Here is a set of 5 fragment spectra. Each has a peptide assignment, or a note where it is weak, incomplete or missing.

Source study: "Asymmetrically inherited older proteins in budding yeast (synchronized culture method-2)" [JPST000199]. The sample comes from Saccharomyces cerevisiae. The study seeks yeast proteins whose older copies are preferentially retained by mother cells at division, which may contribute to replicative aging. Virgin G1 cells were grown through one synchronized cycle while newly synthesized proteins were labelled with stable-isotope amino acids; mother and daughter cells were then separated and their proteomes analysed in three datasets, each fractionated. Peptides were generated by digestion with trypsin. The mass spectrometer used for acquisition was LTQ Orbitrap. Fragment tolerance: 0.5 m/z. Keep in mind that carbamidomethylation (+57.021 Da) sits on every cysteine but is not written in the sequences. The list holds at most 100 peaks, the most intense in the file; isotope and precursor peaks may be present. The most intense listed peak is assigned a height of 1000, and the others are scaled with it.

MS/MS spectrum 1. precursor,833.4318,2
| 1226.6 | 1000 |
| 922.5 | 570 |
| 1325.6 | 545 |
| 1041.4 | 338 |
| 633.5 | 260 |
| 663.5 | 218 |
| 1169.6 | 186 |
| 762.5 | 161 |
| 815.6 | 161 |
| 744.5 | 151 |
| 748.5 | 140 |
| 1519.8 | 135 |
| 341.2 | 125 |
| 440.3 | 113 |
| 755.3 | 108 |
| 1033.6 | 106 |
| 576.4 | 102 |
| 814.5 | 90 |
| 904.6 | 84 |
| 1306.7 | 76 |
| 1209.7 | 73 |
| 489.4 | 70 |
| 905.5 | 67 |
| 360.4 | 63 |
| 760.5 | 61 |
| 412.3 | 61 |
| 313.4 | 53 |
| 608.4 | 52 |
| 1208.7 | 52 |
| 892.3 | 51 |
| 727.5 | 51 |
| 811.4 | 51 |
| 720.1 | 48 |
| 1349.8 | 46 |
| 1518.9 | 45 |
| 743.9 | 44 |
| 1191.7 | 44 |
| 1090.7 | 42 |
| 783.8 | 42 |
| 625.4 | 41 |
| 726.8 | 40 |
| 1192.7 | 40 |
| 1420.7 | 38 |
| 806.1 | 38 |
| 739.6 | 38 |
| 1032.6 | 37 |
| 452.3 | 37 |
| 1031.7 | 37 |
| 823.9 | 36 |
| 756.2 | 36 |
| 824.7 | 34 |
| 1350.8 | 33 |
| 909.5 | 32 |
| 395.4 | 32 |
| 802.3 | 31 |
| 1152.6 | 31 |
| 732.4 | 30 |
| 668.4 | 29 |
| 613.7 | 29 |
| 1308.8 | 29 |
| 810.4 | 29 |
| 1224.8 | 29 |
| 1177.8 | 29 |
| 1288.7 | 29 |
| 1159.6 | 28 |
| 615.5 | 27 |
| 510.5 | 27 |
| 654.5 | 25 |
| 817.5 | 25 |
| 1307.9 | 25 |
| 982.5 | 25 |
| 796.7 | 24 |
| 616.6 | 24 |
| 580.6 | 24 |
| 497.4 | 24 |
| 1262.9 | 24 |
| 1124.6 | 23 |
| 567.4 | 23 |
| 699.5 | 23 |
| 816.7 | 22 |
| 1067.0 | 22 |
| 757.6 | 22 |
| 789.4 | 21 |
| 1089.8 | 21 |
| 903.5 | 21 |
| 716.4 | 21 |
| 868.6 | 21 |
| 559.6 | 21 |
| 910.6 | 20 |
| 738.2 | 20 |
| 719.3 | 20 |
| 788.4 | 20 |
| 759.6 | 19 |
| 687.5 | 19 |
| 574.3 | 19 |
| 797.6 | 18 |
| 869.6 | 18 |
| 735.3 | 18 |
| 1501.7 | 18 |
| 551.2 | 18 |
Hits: {"VAGIVGQLCEGSENVK[+6.0201]": "secure, 99%"}
Molecular formula: C63[13C]6H118N20O25S; Calculated mass: 1664.8499 Da; Measured neutral mass: 1664.849 Da
Peak assignments: 341.2 (b4); 412.3 (a5); 440.3 (b5); 497.4 (b6); 576.4 (y10-H2O++); 608.4 (b7-NH3); 625.4 (b7); 663.5 (y12++); 748.5 (y14++); 1041.4 (y9); 1152.6 (y10-NH3); 1169.6 (y10); 1208.7 (y11-H2O); 1226.6 (y11); 1325.6 (y12); 1420.7 (y13-H2O)

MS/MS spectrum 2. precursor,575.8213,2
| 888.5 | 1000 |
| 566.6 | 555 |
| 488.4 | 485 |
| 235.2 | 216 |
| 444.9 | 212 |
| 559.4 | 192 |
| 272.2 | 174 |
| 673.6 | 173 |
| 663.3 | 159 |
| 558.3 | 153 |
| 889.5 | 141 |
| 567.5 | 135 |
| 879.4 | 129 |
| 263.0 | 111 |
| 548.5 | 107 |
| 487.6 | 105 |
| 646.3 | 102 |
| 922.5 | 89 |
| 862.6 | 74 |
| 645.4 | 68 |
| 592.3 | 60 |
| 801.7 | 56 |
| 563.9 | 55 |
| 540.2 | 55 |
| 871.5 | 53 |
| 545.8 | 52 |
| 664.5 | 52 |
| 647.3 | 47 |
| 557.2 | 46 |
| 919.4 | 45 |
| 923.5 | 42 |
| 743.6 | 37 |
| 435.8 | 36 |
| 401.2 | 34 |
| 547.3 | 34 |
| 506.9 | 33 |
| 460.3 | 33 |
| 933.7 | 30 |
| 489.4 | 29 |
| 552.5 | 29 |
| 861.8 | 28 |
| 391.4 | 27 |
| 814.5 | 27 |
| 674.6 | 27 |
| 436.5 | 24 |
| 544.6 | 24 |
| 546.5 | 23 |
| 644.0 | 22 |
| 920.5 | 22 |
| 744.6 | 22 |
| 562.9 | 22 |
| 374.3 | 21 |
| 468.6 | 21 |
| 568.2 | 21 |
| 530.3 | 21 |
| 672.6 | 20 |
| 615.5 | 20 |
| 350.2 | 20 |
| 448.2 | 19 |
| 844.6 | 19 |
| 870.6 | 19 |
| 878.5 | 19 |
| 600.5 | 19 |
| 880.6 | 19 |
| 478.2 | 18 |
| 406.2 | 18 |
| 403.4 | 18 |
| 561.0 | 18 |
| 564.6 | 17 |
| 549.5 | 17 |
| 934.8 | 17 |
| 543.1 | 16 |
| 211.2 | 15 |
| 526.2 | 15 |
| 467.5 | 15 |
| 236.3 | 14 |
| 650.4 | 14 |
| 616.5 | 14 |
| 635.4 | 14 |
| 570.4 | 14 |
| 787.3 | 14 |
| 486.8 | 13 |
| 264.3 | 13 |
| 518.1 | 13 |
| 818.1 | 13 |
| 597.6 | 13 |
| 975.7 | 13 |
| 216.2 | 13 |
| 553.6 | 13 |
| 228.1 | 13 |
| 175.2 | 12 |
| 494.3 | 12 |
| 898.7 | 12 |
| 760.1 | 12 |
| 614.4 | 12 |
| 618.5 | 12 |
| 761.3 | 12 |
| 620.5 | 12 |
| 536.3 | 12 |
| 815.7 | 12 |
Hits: {"YVSQNAPLPR[+6.0201]": "secure, 99%"}
Molecular formula: C45[13C]6H81N15O15; Calculated mass: 1149.6238 Da; Measured neutral mass: 1149.628 Da
Peak assignments: 235.2 (a2); 263.0 (b2); 374.3 (y3-NH3); 391.4 (y3); 401.2 (y7++); 444.9 (y8++); 460.3 (b4-H2O); 488.4 (y4); 489.4 (y4 13C); 559.4 (y5); 566.6 (precursor-H2O++); 592.3 (b5); 645.4 (b6-H2O); 646.3 (b6-NH3); 647.3 (b6-NH3 13C); 663.3 (b6); 673.6 (y6); 674.6 (y6 13C); 871.5 (y8-NH3); 888.5 (y8); 889.5 (y8 13C)

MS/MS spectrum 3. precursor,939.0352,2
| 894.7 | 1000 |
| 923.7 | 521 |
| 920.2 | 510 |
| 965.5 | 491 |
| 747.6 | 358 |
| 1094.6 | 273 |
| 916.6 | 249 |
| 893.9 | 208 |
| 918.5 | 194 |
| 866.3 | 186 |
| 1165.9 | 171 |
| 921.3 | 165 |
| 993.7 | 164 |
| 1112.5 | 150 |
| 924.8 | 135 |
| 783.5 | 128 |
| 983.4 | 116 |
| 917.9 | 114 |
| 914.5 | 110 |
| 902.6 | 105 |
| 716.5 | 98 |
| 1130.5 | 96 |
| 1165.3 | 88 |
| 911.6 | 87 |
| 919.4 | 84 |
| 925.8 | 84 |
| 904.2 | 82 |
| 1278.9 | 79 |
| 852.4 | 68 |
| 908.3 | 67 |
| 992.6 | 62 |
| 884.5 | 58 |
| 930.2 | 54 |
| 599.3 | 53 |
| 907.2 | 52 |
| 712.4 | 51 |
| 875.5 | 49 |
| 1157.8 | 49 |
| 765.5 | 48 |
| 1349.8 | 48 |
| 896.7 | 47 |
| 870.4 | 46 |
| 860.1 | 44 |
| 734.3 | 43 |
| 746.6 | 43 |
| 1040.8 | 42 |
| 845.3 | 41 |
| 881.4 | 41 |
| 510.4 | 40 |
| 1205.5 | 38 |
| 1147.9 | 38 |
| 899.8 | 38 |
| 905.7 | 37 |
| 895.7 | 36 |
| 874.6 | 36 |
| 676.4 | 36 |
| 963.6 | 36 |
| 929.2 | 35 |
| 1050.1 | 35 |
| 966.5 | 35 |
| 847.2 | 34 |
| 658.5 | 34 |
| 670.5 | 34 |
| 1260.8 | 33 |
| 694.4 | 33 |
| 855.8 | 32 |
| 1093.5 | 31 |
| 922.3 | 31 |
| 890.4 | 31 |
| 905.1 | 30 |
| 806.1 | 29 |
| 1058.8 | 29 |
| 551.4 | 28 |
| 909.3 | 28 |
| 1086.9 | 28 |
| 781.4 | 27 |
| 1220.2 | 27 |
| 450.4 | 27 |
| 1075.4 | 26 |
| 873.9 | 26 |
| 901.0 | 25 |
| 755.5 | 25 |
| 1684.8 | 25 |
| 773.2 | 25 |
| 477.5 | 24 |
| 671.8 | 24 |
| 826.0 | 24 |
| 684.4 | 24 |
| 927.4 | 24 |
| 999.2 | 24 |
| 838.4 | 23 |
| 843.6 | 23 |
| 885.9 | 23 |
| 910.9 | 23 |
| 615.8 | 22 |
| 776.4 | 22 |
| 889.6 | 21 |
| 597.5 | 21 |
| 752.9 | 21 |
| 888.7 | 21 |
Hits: {"IGPMEAIATVFPVTGLVR[+6.0201]": "secure, 99%"}
Molecular formula: C80[13C]6H143N21O23S; Calculated mass: 1876.0588 Da; Measured neutral mass: 1876.056 Da
Peak assignments: 450.4 (y4); 510.4 (b5-H2O); 551.4 (y5); 599.3 (b6); 684.4 (a7); 694.4 (b7-H2O); 712.4 (b7); 747.6 (y7); 755.5 (a8); 765.5 (b8-H2O); 783.5 (b8); 866.3 (b9-H2O); 884.5 (b9); 894.7 (y8); 895.7 (y8 13C); 965.5 (b10-H2O); 966.5 (b10-H2O 13C); 983.4 (b10); 993.7 (y9); 1094.6 (y10); 1112.5 (b11-H2O); 1130.5 (b11); 1165.9 (y11); 1260.8 (y12-H2O); 1278.9 (y12); 1349.8 (y13)

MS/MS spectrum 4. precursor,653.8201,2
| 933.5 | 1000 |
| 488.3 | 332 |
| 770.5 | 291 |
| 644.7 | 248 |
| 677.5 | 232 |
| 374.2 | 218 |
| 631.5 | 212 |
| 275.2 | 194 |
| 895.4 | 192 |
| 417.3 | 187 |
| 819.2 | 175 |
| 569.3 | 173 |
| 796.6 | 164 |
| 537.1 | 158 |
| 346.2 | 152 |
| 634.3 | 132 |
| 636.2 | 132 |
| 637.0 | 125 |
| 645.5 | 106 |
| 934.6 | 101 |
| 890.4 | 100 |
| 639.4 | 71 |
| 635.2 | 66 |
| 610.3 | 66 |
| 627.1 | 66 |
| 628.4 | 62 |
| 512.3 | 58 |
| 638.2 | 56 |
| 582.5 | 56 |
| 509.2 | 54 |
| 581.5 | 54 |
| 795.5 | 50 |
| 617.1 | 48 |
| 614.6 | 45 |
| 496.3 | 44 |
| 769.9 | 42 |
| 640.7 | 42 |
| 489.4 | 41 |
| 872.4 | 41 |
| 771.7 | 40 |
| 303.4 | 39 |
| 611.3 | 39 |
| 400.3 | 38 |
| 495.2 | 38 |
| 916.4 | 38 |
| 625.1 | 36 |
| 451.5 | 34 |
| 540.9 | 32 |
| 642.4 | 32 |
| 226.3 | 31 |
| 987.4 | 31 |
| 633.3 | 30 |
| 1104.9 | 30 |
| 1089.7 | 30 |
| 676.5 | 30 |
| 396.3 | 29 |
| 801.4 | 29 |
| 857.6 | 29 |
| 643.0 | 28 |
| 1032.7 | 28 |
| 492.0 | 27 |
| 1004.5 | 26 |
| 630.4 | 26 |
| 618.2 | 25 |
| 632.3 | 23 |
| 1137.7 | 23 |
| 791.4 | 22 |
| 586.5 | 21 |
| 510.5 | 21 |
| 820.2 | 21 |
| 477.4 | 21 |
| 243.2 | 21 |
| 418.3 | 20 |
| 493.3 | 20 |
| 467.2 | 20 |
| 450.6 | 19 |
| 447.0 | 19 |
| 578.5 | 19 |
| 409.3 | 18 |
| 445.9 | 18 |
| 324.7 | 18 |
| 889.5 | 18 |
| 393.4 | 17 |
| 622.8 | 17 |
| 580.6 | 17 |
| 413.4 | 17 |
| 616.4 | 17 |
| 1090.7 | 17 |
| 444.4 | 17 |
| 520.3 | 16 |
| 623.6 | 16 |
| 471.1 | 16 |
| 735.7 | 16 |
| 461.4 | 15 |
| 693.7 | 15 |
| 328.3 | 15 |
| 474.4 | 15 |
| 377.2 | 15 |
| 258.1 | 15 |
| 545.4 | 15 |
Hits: {"CGGVYLYANQR[+6.0201]": "uncertain, 45%", "none of these": "uncertain, 55%"}
Measured neutral mass: 1305.626 Da
Peak assignments: 275.2 (b3); 346.2 (a4); 374.2 (b4); 477.4 (y4-NH3); 537.1 (b5); 644.7 (precursor-H2O++); 770.5 (y6); 771.7 (y6 13C); 795.5 (b7-H2O); 933.5 (y7); 934.6 (y7 13C); 1032.7 (y8); 1089.7 (y9); 1090.7 (y9 13C)

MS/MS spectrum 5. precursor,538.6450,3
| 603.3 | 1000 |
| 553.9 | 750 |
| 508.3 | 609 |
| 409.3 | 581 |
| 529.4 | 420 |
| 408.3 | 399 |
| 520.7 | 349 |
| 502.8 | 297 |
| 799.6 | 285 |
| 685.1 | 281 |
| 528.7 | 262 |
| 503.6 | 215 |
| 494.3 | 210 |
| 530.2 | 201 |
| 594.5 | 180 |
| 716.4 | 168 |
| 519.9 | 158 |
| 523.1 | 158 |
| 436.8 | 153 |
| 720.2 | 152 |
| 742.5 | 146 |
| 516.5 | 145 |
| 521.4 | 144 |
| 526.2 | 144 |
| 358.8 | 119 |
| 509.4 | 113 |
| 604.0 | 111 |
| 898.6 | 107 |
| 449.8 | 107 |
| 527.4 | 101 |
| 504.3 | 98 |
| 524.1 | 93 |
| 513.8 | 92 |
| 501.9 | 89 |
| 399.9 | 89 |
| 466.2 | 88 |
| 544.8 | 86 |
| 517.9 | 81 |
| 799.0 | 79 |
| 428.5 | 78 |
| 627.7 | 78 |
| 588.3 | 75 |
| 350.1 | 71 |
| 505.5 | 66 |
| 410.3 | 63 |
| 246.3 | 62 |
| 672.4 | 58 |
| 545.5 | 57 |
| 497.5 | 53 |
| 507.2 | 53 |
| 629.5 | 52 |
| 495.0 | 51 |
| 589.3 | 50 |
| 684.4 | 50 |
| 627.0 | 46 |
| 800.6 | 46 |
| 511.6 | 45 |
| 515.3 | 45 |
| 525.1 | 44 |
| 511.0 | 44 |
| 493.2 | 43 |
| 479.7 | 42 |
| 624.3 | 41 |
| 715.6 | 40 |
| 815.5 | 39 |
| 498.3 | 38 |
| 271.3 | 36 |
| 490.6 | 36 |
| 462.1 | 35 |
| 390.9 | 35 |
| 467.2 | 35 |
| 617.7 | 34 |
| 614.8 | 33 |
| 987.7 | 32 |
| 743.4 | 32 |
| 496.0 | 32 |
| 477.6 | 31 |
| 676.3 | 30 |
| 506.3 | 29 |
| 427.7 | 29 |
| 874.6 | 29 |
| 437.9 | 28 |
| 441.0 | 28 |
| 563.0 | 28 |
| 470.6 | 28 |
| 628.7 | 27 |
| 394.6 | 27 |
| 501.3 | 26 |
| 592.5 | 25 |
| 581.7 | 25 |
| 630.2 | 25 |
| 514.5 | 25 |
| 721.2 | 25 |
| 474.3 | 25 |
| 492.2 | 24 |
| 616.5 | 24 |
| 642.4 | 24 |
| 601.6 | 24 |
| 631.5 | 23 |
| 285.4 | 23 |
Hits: {"NR[+6.0201]PTLQVGDLVYAR[+6.0201]": "outside chance, 30%", "none of these": "favoured, 70%"}
Measured neutral mass: 1612.913 Da
Peak assignments: 358.8 (b6++); 408.3 (b7++); 436.8 (b8++); 449.8 (y8++); 494.3 (b9++); 513.8 (y9++); 716.4 (b6); 742.5 (y6); 743.4 (y6 13C); 799.6 (y7); 800.6 (y7 13C); 815.5 (b7); 898.6 (y8); 987.7 (b9)